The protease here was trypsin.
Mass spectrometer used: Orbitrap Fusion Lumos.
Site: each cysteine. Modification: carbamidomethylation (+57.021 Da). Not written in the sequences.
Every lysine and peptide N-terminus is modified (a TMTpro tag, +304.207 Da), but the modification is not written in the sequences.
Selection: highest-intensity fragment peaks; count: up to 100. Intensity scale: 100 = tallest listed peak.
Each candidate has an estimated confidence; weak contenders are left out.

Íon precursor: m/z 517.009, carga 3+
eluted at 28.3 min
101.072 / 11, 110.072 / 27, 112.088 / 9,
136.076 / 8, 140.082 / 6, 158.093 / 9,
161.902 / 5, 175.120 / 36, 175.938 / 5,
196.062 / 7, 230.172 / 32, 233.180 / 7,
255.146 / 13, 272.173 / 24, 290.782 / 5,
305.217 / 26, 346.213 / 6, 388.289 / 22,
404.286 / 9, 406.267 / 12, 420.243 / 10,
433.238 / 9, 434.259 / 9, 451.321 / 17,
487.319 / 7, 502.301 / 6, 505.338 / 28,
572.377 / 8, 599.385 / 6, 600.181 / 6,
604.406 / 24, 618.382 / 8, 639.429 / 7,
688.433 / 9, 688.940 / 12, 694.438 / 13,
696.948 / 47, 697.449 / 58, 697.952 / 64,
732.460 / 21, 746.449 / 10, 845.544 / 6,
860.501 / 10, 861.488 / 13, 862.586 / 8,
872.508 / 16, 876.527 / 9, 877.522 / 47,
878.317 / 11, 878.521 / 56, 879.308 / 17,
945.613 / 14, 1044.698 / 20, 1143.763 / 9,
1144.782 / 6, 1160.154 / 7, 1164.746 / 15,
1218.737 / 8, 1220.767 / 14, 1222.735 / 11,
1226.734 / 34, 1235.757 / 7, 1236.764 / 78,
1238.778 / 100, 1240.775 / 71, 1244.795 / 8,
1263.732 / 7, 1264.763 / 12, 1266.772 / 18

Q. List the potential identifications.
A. TVVQLKPR
ID confidence: high, 99%

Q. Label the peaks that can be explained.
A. 101.072: Imm-Q | 112.088: Imm-R-NH3 | 158.093: y1-NH3+ | 175.120: y1+ | 255.146: y2-NH3+ | 272.173: y2+ | 305.217: cleaved tag | 406.267: b1+ | 487.319: b2-H2O+ | 505.338: b2+ | 572.377: y7++ | 604.406: b3+ | 639.429: b6++ | 732.460: b4+ | 845.544: b5+ | 945.613: y5+ | 1044.698: y6+ | 1143.763: y7+

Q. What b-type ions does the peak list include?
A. b1, b2, b3, b4, b5 and b6.

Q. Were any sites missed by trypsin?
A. None were missed.

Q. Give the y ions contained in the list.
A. y1, y2, y5, y6 and y7.